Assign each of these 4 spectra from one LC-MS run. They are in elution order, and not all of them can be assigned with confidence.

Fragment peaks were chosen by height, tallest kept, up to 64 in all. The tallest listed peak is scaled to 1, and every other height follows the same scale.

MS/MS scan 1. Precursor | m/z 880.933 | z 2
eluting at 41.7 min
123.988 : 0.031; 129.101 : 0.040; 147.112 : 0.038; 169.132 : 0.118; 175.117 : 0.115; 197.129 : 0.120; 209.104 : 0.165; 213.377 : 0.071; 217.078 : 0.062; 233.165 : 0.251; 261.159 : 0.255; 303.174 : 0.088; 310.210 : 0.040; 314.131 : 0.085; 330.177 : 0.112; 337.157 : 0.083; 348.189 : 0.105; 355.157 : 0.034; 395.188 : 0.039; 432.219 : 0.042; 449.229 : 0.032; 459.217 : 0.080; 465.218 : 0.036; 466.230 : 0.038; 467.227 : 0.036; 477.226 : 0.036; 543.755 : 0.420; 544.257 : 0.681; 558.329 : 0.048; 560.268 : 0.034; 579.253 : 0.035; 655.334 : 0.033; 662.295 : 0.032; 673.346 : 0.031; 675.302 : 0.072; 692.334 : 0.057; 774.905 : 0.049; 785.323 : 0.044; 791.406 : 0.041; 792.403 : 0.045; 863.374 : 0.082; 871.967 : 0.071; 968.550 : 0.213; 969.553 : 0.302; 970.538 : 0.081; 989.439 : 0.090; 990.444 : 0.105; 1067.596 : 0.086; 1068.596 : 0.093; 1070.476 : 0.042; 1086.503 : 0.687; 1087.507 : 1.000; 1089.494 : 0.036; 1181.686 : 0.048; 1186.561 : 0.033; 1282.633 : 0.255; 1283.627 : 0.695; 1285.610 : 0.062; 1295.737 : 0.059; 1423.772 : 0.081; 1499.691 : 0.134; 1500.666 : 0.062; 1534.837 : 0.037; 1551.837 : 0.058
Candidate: IFSEPVPPTETEEQR at M+2
Certainty: 0.99
Calculated monoisotopic mass: 1757.8472 Da
Bonds covered: 9 of 14
Marked peaks:
123.988 : 0.031 <none>; 129.101 : 0.040 <none>; 147.112 : 0.038 <none>; 169.132 : 0.118 <none>; 175.117 : 0.115 <y1+>; 197.129 : 0.120 <none>; 209.104 : 0.165 <none>; 213.377 : 0.071 <none>; 217.078 : 0.062 <none>; 233.165 : 0.251 <a2+>; 261.159 : 0.255 <b2+>; 303.174 : 0.088 <y2+>; 310.210 : 0.040 <none>; 314.131 : 0.085 <int(SEP)>; 330.177 : 0.112 <b3-H2O+>; 337.157 : 0.083 <none>; 348.189 : 0.105 <b3+>; 355.157 : 0.034 <none>; 395.188 : 0.039 <none>; 432.219 : 0.042 <y3+>; 449.229 : 0.032 <none>; 459.217 : 0.080 <b4-H2O+>; 465.218 : 0.036 <none>; 466.230 : 0.038 <none>; 467.227 : 0.036 <none>; 477.226 : 0.036 <b4+>; 543.755 : 0.420 <y9++>; 544.257 : 0.681 <y9++ M+1>; 558.329 : 0.048 <none>; 560.268 : 0.034 <none>; 579.253 : 0.035 <none>; 655.334 : 0.033 <b6-H2O+>; 662.295 : 0.032 <y5+>; 673.346 : 0.031 <b6+>; 675.302 : 0.072 <none>; 692.334 : 0.057 <none>; 774.905 : 0.049 <none>; 785.323 : 0.044 <none>; 791.406 : 0.041 <none>; 792.403 : 0.045 <none>; 863.374 : 0.082 <none>; 871.967 : 0.071 <none>; 968.550 : 0.213 <none>; 969.553 : 0.302 <none>; 970.538 : 0.081 <none>; 989.439 : 0.090 <y8+>; 990.444 : 0.105 <y8+ M+1>; 1067.596 : 0.086 <none>; 1068.596 : 0.093 <none>; 1070.476 : 0.042 <none>; 1086.503 : 0.687 <y9+>; 1087.507 : 1.000 <y9+ M+1>; 1089.494 : 0.036 <none>; 1181.686 : 0.048 <none>; 1186.561 : 0.033 <none>; 1282.633 : 0.255 <y11+>; 1283.627 : 0.695 <y11+ M+1>; 1285.610 : 0.062 <none>; 1295.737 : 0.059 <none>; 1423.772 : 0.081 <none>; 1499.691 : 0.134 <none>; 1500.666 : 0.062 <none>; 1534.837 : 0.037 <none>; 1551.837 : 0.058 <none>

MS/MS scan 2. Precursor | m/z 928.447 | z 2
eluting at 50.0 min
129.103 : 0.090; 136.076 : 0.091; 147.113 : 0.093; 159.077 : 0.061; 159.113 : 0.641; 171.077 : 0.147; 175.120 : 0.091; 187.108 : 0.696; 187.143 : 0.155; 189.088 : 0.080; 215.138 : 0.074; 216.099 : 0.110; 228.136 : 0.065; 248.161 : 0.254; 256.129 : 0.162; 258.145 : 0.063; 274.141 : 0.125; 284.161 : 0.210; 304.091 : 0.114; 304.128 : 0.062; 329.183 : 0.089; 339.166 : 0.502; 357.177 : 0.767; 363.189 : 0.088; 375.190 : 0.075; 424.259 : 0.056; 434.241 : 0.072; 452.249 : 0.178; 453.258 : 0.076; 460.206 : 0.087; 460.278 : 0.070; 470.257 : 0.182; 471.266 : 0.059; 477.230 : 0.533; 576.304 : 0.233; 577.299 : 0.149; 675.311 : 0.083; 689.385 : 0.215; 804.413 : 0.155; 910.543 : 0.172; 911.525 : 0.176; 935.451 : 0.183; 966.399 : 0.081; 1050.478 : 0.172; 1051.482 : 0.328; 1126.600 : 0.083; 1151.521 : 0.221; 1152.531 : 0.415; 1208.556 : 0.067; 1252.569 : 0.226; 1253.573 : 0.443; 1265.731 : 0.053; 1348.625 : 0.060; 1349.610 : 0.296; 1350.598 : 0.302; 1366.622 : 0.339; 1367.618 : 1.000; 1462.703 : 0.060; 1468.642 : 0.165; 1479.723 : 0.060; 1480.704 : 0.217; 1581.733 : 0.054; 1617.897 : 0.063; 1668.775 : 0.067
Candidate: SVSTINTTDMDLVNDTK at M+2
Certainty: 0.80
Not ruled out: SVSTIN(+0.98)TTDMDLVNDTK at M+1, 0.20
Either deamidation, or the instrument picked a heavier isotope.
Marked peaks for the first candidate:
129.103 : 0.090 <y1-H2O+>; 136.076 : 0.091 <none>; 147.113 : 0.093 <y1+>; 159.077 : 0.061 <none>; 159.113 : 0.641 <a2+>; 171.077 : 0.147 <int(ST-H2O)>; 175.120 : 0.091 <none>; 187.108 : 0.696 <b2+>; 187.143 : 0.155 <int(TI-CO)>; 189.088 : 0.080 <int(ST)>; 215.138 : 0.074 <int(TI)>; 216.099 : 0.110 <int(NT)>; 228.136 : 0.065 <int(IN)>; 248.161 : 0.254 <y2+>; 256.129 : 0.162 <b3-H2O+>; 258.145 : 0.063 <none>; 274.141 : 0.125 <b3+>; 284.161 : 0.210 <none>; 304.091 : 0.114 <none>; 304.128 : 0.062 <none>; 329.183 : 0.089 <int(TIN)>; 339.166 : 0.502 <none>; 357.177 : 0.767 <b4-H2O+>; 363.189 : 0.088 <y3+>; 375.190 : 0.075 <b4+>; 424.259 : 0.056 <none>; 434.241 : 0.072 <none>; 452.249 : 0.178 <none>; 453.258 : 0.076 <none>; 460.206 : 0.087 <y4-NH3+>; 460.278 : 0.070 <none>; 470.257 : 0.182 <b5-H2O+>; 471.266 : 0.059 <none>; 477.230 : 0.533 <y4+>; 576.304 : 0.233 <y5+>; 577.299 : 0.149 <none>; 675.311 : 0.083 <y12-NH3++>; 689.385 : 0.215 <y6+>; 804.413 : 0.155 <b8+>; 910.543 : 0.172 <none>; 911.525 : 0.176 <none>; 935.451 : 0.183 <y8+>; 966.399 : 0.081 <none>; 1050.478 : 0.172 <b10+>; 1051.482 : 0.328 <b10+ M+1>; 1126.600 : 0.083 <none>; 1151.521 : 0.221 <y10+>; 1152.531 : 0.415 <y10+ M+1>; 1208.556 : 0.067 <none>; 1252.569 : 0.226 <y11+>; 1253.573 : 0.443 <y11+ M+1>; 1265.731 : 0.053 <none>; 1348.625 : 0.060 <y12-H2O+>; 1349.610 : 0.296 <y12-NH3+>; 1350.598 : 0.302 <none>; 1366.622 : 0.339 <y12+>; 1367.618 : 1.000 <y12+ M+1>; 1462.703 : 0.060 <none>; 1468.642 : 0.165 <none>; 1479.723 : 0.060 <y13+>; 1480.704 : 0.217 <none>; 1581.733 : 0.054 <none>; 1617.897 : 0.063 <none>; 1668.775 : 0.067 <none>

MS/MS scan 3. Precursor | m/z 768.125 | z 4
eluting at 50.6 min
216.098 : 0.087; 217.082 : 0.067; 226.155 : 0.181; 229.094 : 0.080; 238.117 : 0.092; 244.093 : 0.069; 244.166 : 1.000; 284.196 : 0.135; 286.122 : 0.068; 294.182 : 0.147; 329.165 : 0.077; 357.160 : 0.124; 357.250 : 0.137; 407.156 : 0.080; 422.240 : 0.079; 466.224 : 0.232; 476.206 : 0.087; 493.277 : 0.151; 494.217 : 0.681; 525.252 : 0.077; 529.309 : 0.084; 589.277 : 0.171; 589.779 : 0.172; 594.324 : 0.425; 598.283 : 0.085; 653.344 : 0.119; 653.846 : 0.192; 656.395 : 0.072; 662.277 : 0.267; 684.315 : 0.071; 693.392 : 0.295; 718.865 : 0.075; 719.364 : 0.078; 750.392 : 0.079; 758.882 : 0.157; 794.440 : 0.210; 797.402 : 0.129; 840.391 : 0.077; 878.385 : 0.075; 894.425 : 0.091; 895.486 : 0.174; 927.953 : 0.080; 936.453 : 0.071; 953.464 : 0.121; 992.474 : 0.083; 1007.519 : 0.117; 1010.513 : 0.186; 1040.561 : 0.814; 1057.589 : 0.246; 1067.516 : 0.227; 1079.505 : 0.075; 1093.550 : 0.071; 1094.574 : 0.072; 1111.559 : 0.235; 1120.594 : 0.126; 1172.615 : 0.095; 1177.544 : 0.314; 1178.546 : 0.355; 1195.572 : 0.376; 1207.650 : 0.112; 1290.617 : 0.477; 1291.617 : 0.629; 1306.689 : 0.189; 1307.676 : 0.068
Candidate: AGTGLSSHELNQPGTYQDVTDTTVTAQFK at M+3
Certainty: 0.99
Calculated monoisotopic mass: 3065.4578 Da
Bonds covered: 14 of 28
Marked peaks:
216.098 : 0.087 <int(GTG)>; 217.082 : 0.067 <none>; 226.155 : 0.181 <none>; 229.094 : 0.080 <none>; 238.117 : 0.092 <none>; 244.093 : 0.069 <none>; 244.166 : 1.000 <none>; 284.196 : 0.135 <none>; 286.122 : 0.068 <none>; 294.182 : 0.147 <y2+>; 329.165 : 0.077 <none>; 357.160 : 0.124 <none>; 357.250 : 0.137 <none>; 407.156 : 0.080 <int(YQD)>; 422.240 : 0.079 <y3+>; 466.224 : 0.232 <none>; 476.206 : 0.087 <none>; 493.277 : 0.151 <y4+>; 494.217 : 0.681 <none>; 525.252 : 0.077 <b11-H2O++>; 529.309 : 0.084 <none>; 589.277 : 0.171 <b12-H2O++>; 589.779 : 0.172 <b12-NH3++>; 594.324 : 0.425 <y5+>; 598.283 : 0.085 <b12++>; 653.344 : 0.119 <none>; 653.846 : 0.192 <none>; 656.395 : 0.072 <none>; 662.277 : 0.267 <int(PGTYQD)>; 684.315 : 0.071 <none>; 693.392 : 0.295 <y6+>; 718.865 : 0.075 <none>; 719.364 : 0.078 <none>; 750.392 : 0.079 <none>; 758.882 : 0.157 <none>; 794.440 : 0.210 <y7+>; 797.402 : 0.129 <none>; 840.391 : 0.077 <b9+>; 878.385 : 0.075 <none>; 894.425 : 0.091 <none>; 895.486 : 0.174 <y8+>; 927.953 : 0.080 <y17-NH3++>; 936.453 : 0.071 <y17++>; 953.464 : 0.121 <b10+>; 992.474 : 0.083 <none>; 1007.519 : 0.117 <none>; 1010.513 : 0.186 <y9+>; 1040.561 : 0.814 <none>; 1057.589 : 0.246 <none>; 1067.516 : 0.227 <b11+>; 1079.505 : 0.075 <none>; 1093.550 : 0.071 <y10-H2O+>; 1094.574 : 0.072 <none>; 1111.559 : 0.235 <y10+>; 1120.594 : 0.126 <none>; 1172.615 : 0.095 <none>; 1177.544 : 0.314 <b12-H2O+>; 1178.546 : 0.355 <b12-H2O+ M+1>; 1195.572 : 0.376 <b12+>; 1207.650 : 0.112 <none>; 1290.617 : 0.477 <y23++>; 1291.617 : 0.629 <none>; 1306.689 : 0.189 <none>; 1307.676 : 0.068 <none>

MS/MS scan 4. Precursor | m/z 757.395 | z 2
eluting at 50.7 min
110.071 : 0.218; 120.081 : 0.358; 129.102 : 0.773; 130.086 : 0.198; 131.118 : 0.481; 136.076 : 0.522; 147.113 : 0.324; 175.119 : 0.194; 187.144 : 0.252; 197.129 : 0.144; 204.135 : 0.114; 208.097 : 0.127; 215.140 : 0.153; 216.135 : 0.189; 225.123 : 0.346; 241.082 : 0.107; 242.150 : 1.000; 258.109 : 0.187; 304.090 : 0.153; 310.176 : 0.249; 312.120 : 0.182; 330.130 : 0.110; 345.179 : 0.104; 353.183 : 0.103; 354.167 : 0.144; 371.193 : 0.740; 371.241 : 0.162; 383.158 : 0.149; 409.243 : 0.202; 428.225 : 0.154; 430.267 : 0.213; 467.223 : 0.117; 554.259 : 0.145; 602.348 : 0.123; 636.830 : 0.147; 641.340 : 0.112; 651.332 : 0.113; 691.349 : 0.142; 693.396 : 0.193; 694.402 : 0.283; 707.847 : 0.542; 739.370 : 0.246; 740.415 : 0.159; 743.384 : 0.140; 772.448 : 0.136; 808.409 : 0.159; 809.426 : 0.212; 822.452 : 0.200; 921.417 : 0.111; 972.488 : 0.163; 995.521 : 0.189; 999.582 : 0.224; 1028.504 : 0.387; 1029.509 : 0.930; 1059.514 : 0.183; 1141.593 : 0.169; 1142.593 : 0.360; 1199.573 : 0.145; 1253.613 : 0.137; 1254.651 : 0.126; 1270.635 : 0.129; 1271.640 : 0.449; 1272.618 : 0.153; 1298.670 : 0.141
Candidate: LQEIGYDGGGIVYK at M+2
Certainty: 0.99
Calculated monoisotopic mass: 1510.7668 Da
Bonds covered: 7 of 13
Marked peaks:
110.071 : 0.218 <none>; 120.081 : 0.358 <none>; 129.102 : 0.773 <y1-H2O+>; 130.086 : 0.198 <y1-NH3+>; 131.118 : 0.481 <none>; 136.076 : 0.522 <Y immonium>; 147.113 : 0.324 <y1+>; 175.119 : 0.194 <none>; 187.144 : 0.252 <none>; 197.129 : 0.144 <none>; 204.135 : 0.114 <none>; 208.097 : 0.127 <none>; 215.140 : 0.153 <none>; 216.135 : 0.189 <none>; 225.123 : 0.346 <b2-NH3+>; 241.082 : 0.107 <none>; 242.150 : 1.000 <b2+>; 258.109 : 0.187 <none>; 304.090 : 0.153 <none>; 310.176 : 0.249 <y2+>; 312.120 : 0.182 <none>; 330.130 : 0.110 <none>; 345.179 : 0.104 <none>; 353.183 : 0.103 <b3-H2O+>; 354.167 : 0.144 <b3-NH3+>; 371.193 : 0.740 <b3+>; 371.241 : 0.162 <none>; 383.158 : 0.149 <none>; 409.243 : 0.202 <y3+>; 428.225 : 0.154 <none>; 430.267 : 0.213 <none>; 467.223 : 0.117 <none>; 554.259 : 0.145 <none>; 602.348 : 0.123 <none>; 636.830 : 0.147 <none>; 641.340 : 0.112 <none>; 651.332 : 0.113 <none>; 691.349 : 0.142 <none>; 693.396 : 0.193 <y7+>; 694.402 : 0.283 <y7+ M+1>; 707.847 : 0.542 <none>; 739.370 : 0.246 <none>; 740.415 : 0.159 <none>; 743.384 : 0.140 <none>; 772.448 : 0.136 <none>; 808.409 : 0.159 <none>; 809.426 : 0.212 <none>; 822.452 : 0.200 <none>; 921.417 : 0.111 <none>; 972.488 : 0.163 <none>; 995.521 : 0.189 <none>; 999.582 : 0.224 <none>; 1028.504 : 0.387 <y10+>; 1029.509 : 0.930 <y10+ M+1>; 1059.514 : 0.183 <none>; 1141.593 : 0.169 <y11+>; 1142.593 : 0.360 <y11+ M+1>; 1199.573 : 0.145 <none>; 1253.613 : 0.137 <y12-NH3+>; 1254.651 : 0.126 <none>; 1270.635 : 0.129 <y12+>; 1271.640 : 0.449 <y12+ M+1>; 1272.618 : 0.153 <none>; 1298.670 : 0.141 <none>

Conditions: Species of origin: Maribacter sp. MAR_2009_72. The protease here was trypsin. Instrument and fragmentation method: Q Exactive HF, HCD.